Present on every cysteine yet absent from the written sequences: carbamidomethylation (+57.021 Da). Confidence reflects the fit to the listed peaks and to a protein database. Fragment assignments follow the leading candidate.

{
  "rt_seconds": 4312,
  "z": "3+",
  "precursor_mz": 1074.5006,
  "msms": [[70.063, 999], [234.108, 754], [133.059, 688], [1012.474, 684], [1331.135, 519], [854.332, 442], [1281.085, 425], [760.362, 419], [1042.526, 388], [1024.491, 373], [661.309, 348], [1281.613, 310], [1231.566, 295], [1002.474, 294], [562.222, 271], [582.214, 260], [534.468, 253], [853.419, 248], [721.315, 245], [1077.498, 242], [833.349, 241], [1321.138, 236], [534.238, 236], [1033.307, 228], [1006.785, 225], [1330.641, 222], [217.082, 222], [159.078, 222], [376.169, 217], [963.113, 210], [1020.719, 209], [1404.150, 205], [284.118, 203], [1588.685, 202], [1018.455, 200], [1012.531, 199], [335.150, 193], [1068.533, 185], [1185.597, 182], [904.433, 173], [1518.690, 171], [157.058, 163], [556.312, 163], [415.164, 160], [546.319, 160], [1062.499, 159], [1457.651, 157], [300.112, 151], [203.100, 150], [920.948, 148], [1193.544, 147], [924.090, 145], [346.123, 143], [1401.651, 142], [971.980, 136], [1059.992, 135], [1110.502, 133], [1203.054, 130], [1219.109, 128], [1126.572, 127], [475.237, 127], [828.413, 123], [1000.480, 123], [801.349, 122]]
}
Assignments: 70.063 (imm P), 133.059 (y1), 159.078 (a2), 203.100 (internal TT), 217.082 (y2-NH3), 234.108 (y2), 284.118 (b3), 335.150 (y3), 415.164 (b4), 475.237 (internal PMFV), 534.238 (a5), 562.222 (b5), 582.214 (y5), 661.309 (b6), 760.362 (b7), 854.332 (y8), 1012.474 (b10-H2O), 1203.054 (y21^2), 1219.109 (b22-H2O^2), 1231.566 (y22^2), 1281.085 (y23^2), 1330.641 (y24^2), 1331.135 (y24^2 13C), 1404.150 (y25^2), 1588.685 (b14)
Call: DAPMFVVGVNEHEYKPELNVVSNASCTTN
Conf.: fairly confident
Matched intensity: 53% | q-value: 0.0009 | Termini: one end was not made by the enzyme

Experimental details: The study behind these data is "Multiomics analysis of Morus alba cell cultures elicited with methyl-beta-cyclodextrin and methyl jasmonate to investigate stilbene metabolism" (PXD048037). This sample is of Morus alba origin. Conditions of this sample: material: suspension culture cells; extract: total protein, phenol extraction, tryptic digest. Proteins were proteolysed with trypsin. Peptides were fragmented with CID and the spectra were recorded on 6550 iFunnel Q-TOF LC/MS.